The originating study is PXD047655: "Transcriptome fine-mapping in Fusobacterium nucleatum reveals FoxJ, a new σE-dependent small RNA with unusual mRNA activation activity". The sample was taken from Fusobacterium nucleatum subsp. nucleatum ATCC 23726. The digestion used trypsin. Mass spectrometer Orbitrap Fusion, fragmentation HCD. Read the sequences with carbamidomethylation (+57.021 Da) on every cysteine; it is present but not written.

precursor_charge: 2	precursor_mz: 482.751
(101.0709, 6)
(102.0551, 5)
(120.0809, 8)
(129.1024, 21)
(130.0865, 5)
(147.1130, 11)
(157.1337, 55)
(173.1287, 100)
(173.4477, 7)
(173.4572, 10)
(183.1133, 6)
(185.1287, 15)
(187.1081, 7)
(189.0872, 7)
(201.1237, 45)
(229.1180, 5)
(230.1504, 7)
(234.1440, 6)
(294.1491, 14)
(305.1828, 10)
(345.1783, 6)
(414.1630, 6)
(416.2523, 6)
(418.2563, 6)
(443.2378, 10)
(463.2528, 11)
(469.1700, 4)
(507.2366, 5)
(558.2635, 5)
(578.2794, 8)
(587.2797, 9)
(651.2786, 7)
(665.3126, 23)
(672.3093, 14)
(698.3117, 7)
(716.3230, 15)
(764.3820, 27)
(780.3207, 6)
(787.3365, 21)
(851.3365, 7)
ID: TVVSN[+0.9840]GTASK (confidence 0.99)
Calculated monoisotopic mass: 963.4873 Da; Matched intensity: 51%; Bonds covered: 7 of 9; Source protein: Penicillin-binding protein, 1A family (HMPREF0397_2079, D5RFU4); Location: 529-538; Observed mass: 963.487 Da
Peak identities: {"y(1)-H2O": 129.1024, "y(1)-NH3": 130.0865, "y(1)": 147.1130, "a(2)": 173.1287, "b(2)-H2O": 183.1133, "VS internal": 187.1081, "b(2)": 201.1237, "y(2)": 234.1440, "y(3)": 305.1828, "y(5)": 463.2528, "y(6)": 578.2794, "y(7)": 665.3126, "y(8)": 764.3820}